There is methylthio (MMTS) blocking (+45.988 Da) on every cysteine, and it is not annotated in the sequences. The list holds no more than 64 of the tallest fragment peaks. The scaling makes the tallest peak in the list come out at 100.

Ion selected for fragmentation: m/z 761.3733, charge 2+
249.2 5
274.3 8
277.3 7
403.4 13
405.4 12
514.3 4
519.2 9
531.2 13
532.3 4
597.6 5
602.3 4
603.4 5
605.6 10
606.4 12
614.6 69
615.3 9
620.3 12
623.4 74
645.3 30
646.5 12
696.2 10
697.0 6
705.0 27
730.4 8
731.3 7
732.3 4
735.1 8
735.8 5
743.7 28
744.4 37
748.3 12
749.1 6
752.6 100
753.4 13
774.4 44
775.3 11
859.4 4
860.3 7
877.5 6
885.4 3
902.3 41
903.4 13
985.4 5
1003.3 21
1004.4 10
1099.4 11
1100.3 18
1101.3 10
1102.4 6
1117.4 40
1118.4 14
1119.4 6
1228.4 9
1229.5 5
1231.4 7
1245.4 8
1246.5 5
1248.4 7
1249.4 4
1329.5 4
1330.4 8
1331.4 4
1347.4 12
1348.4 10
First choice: IYQNTQENQEVR
Confidence: fairly confident, 90%
Molecular formula: C63H100N20O24 | Theoretical neutral mass: 1520.7219 Da | Explained intensity: 77% | Measured neutral mass: 1520.732 Da
Peak labels: a2 at 249.2, y2 at 274.3, b2 at 277.3, y3 at 403.4, b3 at 405.4, y4-NH3 at 514.3, b4 at 519.2, y4 at 531.2, y4 isotope at 532.3, b5-H2O at 602.3, b5-NH3 at 603.4, y10-H2O^2 at 614.6, b5 at 620.3, y10^2 at 623.4, y5 at 645.3, y5 isotope at 646.5, y11^2 at 705.0, b6-H2O at 730.4, b6 at 748.3, precursor-H2O^2 at 752.6, y6 at 774.4, y6 isotope at 775.3, b7-H2O at 859.4, b7-NH3 at 860.3, b7 at 877.5, y7-NH3 at 885.4, y7 at 902.3, y7 isotope at 903.4, y8-H2O at 985.4, y8 at 1003.3, y8 isotope at 1004.4, y9-H2O at 1099.4, y9 at 1117.4, y9 isotope at 1118.4, b10-NH3 at 1231.4, y10 at 1245.4, y10 isotope at 1246.5, b10 at 1248.4, b10 isotope at 1249.4, b11-H2O at 1329.5, b11-NH3 at 1330.4, b11-NH3 isotope at 1331.4, b11 at 1347.4, b11 isotope at 1348.4

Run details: Source organism: Bemisia tabaci. Adults ground in liquid nitrogen, TCA-acetone precipitation, urea solubilisation, DTT reduction, MMTS blocking, trypsin digestion, SPE desalting; nanoLC C18 on LTQ Orbitrap Velos, top-10 DDA, triplicate injections with blanks. Sample conditions: material: whole adult insects; medium: cotton seedlings. enzyme=trypsin. Acquisition instrument: LTQ Orbitrap Velos. MS2 resolution: low (0.5 m/z tolerance).